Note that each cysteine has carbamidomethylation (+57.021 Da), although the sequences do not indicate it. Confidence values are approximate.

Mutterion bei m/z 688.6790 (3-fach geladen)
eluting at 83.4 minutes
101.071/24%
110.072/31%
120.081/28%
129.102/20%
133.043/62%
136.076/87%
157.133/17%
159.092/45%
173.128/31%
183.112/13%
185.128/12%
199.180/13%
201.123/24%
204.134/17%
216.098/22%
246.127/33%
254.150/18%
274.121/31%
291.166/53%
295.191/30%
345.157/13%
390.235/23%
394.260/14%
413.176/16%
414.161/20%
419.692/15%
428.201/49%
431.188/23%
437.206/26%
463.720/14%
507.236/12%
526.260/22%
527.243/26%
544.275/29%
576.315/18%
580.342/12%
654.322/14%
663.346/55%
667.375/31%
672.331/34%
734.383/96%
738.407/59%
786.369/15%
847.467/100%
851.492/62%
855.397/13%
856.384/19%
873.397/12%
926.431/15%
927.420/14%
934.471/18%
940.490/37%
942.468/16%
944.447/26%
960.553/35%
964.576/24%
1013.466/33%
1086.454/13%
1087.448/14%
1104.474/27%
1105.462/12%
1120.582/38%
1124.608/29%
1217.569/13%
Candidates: {"QSSQIQNSACILASWVSGK": "confident"}
Mods: only the fixed ones | Formula: C87H142N26O30S | Intensity explained: 59% | Bonds covered: 14 of 18 | Organism: Homo sapiens | Measured neutral mass: 2063.015 Da | Stretches of unproven order: Q1-S2, S3-Q4, S8-A9, G18-K19
Peak assignments:
101.071/24% a1
110.072/31% n/a
120.081/28% n/a
129.102/20% y1-H2O
133.043/62% imm C(cam)
136.076/87% n/a
157.133/17% internal LA-CO
159.092/45% imm W
173.128/31% n/a
183.112/13% n/a
185.128/12% internal LA
199.180/13% n/a
201.123/24% n/a
204.134/17% y2
216.098/22% b2
246.127/33% internal CI-CO
254.150/18% n/a
274.121/31% internal CI
291.166/53% y3
295.191/30% n/a
345.157/13% internal ACI
390.235/23% y4
394.260/14% n/a
413.176/16% b4-H2O
414.161/20% b4-NH3
419.692/15% n/a
428.201/49% n/a
431.188/23% b4
437.206/26% n/a
463.720/14% n/a
507.236/12% n/a
526.260/22% b5-H2O
527.243/26% b5-NH3
544.275/29% b5
576.315/18% y5
580.342/12% n/a
654.322/14% b6-H2O
663.346/55% y6
667.375/31% n/a
672.331/34% b6
734.383/96% y7
738.407/59% n/a
786.369/15% b7
847.467/100% y8
851.492/62% n/a
855.397/13% b8-H2O
856.384/19% b8-NH3
873.397/12% n/a
926.431/15% b9-H2O
927.420/14% b9-NH3
934.471/18% n/a
940.490/37% n/a
942.468/16% n/a
944.447/26% b9
960.553/35% y9
964.576/24% n/a
1013.466/33% n/a
1086.454/13% b10-H2O
1087.448/14% b10-NH3
1104.474/27% b10
1105.462/12% n/a
1120.582/38% y10
1124.608/29% n/a
1217.569/13% b11

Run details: Sample: Homo sapiens. Conditions of this sample: extract: whole proteome; method: triplex SILAC (light/medium/heavy), basic reversed-phase fractionation, Q Exactive; silac mix: light DMSO, medium lenalidomide 1 uM, heavy lenalidomide 10 uM; fraction: 02. Digestion: trypsin. How were the ions fragmented? By HCD.